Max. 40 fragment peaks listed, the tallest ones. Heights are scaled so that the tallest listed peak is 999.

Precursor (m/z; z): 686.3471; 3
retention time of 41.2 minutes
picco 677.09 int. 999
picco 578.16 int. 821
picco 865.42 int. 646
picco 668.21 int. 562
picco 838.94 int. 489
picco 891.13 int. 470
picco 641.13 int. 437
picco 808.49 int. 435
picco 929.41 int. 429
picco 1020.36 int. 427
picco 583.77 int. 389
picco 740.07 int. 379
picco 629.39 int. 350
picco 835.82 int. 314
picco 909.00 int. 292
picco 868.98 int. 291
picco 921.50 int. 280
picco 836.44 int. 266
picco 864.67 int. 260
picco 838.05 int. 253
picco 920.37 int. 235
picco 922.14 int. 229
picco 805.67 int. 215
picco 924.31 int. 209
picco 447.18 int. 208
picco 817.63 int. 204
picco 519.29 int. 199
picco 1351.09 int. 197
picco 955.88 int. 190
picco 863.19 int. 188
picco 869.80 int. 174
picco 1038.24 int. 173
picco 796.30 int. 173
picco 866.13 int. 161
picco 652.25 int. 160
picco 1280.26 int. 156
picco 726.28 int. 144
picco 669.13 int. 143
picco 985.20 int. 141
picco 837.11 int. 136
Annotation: 447.18 [y4], 519.29 [b9^2], 578.16 [y5], 583.77 [b10^2], 641.13 [b11^2], 668.21 [b6], 669.13 [b6+i], 677.09 [y6], 740.07 [b13^2], 796.30 [b7], 805.67 [b14^2], 863.19 [b15^2], 891.13 [y8], 920.37 [b16^2 or y16-H2O^2], 924.31 [b8], 929.41 [y16^2], 955.88 [b17^2], 1020.36 [y9]
Sequence: AKPEEIQQLEDVVMNDAK
Certainty: secure, 99%
Formula: C87H145N23O32S; Precursor mass error: +2.3 ppm; Explained intensity: 54%; Bond coverage: 12 of 17; Species: Trichococcus patagoniensis; Precursor neutral mass: 2056.019 Da; Cleavage: one end was not made by the enzyme

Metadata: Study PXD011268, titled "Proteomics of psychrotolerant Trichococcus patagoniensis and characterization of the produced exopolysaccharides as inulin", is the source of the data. Origin (species): Trichococcus patagoniensis. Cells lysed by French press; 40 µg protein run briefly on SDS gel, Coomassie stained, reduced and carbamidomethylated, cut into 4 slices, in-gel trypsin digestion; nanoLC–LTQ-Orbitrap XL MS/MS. Experimental condition: strain: DSM 18806T; material: cells; treatment: growth at 30 °C; extract: French press lysate, in-gel tryptic digest; fraction: gel slice a. Proteins were proteolysed with trypsin. MS/MS fragmentation: CID. Fragment tolerance: 0.5 m/z.